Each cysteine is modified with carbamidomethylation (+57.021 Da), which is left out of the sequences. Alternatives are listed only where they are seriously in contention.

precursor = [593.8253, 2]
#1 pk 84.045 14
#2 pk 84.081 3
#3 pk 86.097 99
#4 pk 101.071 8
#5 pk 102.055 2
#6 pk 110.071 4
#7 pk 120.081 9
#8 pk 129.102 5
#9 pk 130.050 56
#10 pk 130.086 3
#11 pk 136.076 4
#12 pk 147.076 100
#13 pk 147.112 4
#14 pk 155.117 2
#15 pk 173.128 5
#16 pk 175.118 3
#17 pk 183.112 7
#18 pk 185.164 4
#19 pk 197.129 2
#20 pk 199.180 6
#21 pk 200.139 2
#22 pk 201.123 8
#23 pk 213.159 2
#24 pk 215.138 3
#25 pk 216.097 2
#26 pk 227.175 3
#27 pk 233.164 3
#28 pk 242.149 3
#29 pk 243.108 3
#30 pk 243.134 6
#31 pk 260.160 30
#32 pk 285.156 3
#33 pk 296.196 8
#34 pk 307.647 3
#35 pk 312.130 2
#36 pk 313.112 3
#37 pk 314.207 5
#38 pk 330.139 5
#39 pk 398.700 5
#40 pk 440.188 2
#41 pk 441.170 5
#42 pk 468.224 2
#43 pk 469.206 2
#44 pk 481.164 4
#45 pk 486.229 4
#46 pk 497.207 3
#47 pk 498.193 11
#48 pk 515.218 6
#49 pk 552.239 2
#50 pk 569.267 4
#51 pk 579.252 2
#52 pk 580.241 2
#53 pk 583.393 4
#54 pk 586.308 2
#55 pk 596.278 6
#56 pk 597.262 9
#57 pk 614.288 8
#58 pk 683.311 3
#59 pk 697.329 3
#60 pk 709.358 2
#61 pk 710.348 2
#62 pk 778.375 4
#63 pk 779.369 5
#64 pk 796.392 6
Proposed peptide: QSNQGVLSLLQ [99%]
Monoisotopic mass: 1185.6354 Da
Precursor error: +0.6 ppm
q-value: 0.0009
Stretches of unproven order: Q1-S2, Q4-G5, L7-L9
Peak assignments:
mz,ion
84.05,imm(Q-NH3)
86.10,imm(L/I)
101.07,a1
130.05,y1-NH3
147.08,y1
173.13,internal-LS-CO
183.11,internal-LS-H2O
185.16,internal-VL-CO
199.18,internal-LL-CO
201.12,internal-LS
213.16,internal-VL
216.10,b2
227.18,internal-LL
242.15,y2-H2O
243.11,internal-NQ
243.13,y2-NH3
260.16,y2
285.16,internal-QGV
296.20,internal-LSL-H2O
312.13,b3-H2O
313.11,b3-NH3
314.21,internal-LSL
330.14,b3
440.19,b4-H2O
441.17,b4-NH3
497.21,b5-H2O
498.19,b5-NH3
515.22,b5
596.28,b6-H2O
597.26,b6-NH3
614.29,b6
709.36,b7-H2O
710.35,b7-NH3
796.39,b8-H2O

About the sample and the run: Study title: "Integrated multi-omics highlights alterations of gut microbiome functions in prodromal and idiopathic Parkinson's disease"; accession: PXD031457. Experimental condition: organism: human gut metagenome; material: feces. Peptides were produced with trypsin as the protease. The instrument used was Q Exactive HF.